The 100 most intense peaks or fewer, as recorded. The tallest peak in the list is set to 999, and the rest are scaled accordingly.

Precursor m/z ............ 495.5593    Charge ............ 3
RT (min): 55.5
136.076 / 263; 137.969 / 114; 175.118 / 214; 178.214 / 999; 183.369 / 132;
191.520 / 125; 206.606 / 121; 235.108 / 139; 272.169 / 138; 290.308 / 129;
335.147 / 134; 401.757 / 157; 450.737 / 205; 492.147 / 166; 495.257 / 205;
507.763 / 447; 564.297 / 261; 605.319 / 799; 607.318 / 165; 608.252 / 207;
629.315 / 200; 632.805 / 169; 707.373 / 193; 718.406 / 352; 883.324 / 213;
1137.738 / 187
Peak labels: 175.118: y1; 492.147: b4; 605.319: y4; 718.406: y5
Putative IDs:
1. DDNM(+15.99)FQIGK(+114.04)MR, probability 90%
PTMs: oxidation on M4 and a diglycine remnant of ubiquitin on K9; Chemical formula: C60H97N19O21S2; Theoretical neutral mass: 1483.6548 Da; Explained intensity: 24%; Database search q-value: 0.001; Taxon: Homo sapiens; Residues the ladder does not order: D1-M4, F5-Q6, G8-M10

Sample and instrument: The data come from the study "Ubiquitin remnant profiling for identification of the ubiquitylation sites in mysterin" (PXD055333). Organism(s): Homo sapiens. Sample details: strain: HEK293T; material: cells; extract: K-ε-GG ubiquitin remnant peptide enrichment. The peptides result from digestion with trypsin. Tandem mass spectra were obtained on Orbitrap Fusion Lumos by means of HCD fragmentation.